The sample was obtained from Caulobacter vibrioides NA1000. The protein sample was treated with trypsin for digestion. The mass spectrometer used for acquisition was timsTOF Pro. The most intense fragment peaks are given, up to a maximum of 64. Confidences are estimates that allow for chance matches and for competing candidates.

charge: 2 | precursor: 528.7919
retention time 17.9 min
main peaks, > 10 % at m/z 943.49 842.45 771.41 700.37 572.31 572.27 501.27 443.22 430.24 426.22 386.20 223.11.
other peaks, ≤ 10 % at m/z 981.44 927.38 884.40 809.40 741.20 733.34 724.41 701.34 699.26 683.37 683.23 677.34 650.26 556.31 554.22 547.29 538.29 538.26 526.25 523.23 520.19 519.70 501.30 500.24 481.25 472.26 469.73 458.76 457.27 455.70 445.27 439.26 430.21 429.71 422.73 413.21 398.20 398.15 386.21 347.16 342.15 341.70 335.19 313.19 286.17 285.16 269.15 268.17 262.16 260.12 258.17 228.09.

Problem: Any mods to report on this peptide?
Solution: No reportable modification.

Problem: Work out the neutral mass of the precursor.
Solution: In daltons, 1055.569, from (m/z − 1.00728) × 2.

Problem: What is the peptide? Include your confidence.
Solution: LTAAQAASAPR, 0.99

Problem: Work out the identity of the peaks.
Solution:
y4 430.24
y5 501.27
y6 572.31
y7 700.37
y8 771.41
y8 2+ 386.21
y9 842.45
y10 943.49
y10 2+ 472.26
b3 286.17
b6 556.31
y4-NH3 413.21
b3-H2O 268.17
b6-H2O 538.29